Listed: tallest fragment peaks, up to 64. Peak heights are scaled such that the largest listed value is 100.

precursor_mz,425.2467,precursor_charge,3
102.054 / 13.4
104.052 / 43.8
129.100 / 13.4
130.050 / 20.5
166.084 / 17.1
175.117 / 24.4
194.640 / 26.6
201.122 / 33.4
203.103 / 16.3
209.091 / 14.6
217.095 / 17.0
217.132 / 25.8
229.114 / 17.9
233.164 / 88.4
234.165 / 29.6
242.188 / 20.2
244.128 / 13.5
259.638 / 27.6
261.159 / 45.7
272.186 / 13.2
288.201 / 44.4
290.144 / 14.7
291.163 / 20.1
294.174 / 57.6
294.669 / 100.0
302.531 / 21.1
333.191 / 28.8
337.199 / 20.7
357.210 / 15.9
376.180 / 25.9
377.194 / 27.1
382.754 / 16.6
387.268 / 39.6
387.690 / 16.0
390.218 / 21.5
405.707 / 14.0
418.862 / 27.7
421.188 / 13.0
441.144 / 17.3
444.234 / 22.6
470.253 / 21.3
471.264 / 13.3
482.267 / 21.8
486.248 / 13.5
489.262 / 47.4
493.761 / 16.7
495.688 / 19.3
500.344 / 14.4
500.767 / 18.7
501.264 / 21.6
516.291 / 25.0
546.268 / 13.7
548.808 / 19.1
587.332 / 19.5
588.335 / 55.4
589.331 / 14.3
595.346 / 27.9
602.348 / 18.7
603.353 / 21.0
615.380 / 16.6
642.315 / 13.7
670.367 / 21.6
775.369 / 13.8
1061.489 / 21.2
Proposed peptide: YRPELDLVLR [fairly high]
Precursor mass error: -0.6 ppm
Matched intensity: 15%
Species: Homo sapiens
Observed mass: 1272.718 Da
What each peak is:
102.054 / 13.4 E immonium
104.052 / 43.8 n/a
129.100 / 13.4 n/a
130.050 / 20.5 n/a
166.084 / 17.1 n/a
175.117 / 24.4 y1
194.640 / 26.6 n/a
201.122 / 33.4 n/a
203.103 / 16.3 n/a
209.091 / 14.6 n/a
217.095 / 17.0 n/a
217.132 / 25.8 n/a
229.114 / 17.9 n/a
233.164 / 88.4 n/a
234.165 / 29.6 n/a
242.188 / 20.2 n/a
244.128 / 13.5 n/a
259.638 / 27.6 n/a
261.159 / 45.7 n/a
272.186 / 13.2 n/a
288.201 / 44.4 y2
290.144 / 14.7 n/a
291.163 / 20.1 n/a
294.174 / 57.6 n/a
294.669 / 100.0 n/a
302.531 / 21.1 n/a
333.191 / 28.8 n/a
337.199 / 20.7 n/a
357.210 / 15.9 n/a
376.180 / 25.9 n/a
377.194 / 27.1 n/a
382.754 / 16.6 n/a
387.268 / 39.6 y3
387.690 / 16.0 b6^2
390.218 / 21.5 n/a
405.707 / 14.0 n/a
418.862 / 27.7 n/a
421.188 / 13.0 n/a
441.144 / 17.3 n/a
444.234 / 22.6 b7^2
470.253 / 21.3 n/a
471.264 / 13.3 n/a
482.267 / 21.8 n/a
486.248 / 13.5 n/a
489.262 / 47.4 n/a
493.761 / 16.7 b8^2
495.688 / 19.3 n/a
500.344 / 14.4 y4
500.767 / 18.7 n/a
501.264 / 21.6 n/a
516.291 / 25.0 n/a
546.268 / 13.7 b4
548.808 / 19.1 n/a
587.332 / 19.5 n/a
588.335 / 55.4 n/a
589.331 / 14.3 n/a
595.346 / 27.9 n/a
602.348 / 18.7 n/a
603.353 / 21.0 n/a
615.380 / 16.6 y5
642.315 / 13.7 b5-NH3
670.367 / 21.6 n/a
775.369 / 13.8 n/a
1061.489 / 21.2 n/a

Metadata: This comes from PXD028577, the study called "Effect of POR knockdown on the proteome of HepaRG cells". The sample was sourced from Homo sapiens. Sample details: strain: HepaRG; material: differentiated HepaRG cells; genotype: vector control. Protein digestion was performed with trypsin. MS used: 6550 iFunnel Q-TOF LC/MS.